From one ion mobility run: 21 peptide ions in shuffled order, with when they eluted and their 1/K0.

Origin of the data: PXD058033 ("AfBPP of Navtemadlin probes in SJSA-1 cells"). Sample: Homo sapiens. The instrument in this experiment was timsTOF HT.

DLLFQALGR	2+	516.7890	17.1	0.857
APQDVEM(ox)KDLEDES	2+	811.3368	6.3	1.038
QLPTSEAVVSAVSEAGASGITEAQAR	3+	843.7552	16.7	1.151
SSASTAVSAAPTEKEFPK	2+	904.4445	7.4	1.157
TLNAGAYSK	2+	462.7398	4.5	0.863
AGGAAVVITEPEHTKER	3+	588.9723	5.7	0.926
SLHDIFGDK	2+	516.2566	8.5	0.894
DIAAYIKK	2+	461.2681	7.8	0.862
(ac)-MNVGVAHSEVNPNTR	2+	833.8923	8.1	1.155
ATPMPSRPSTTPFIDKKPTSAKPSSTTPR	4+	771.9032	7.5	1.044
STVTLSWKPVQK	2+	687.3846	8.5	1.021
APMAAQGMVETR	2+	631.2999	7.2	0.977
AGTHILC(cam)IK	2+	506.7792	7.8	0.910
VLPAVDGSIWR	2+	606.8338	14.4	0.913
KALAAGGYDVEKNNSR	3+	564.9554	4.7	0.904
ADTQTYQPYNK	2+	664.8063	4.6	0.935
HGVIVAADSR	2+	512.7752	4.5	0.886
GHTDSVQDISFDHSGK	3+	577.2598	6.9	0.913
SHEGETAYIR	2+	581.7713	4.4	0.918
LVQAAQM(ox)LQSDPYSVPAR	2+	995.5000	9.3	1.199
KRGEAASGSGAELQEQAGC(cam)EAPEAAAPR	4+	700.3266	6.3	0.940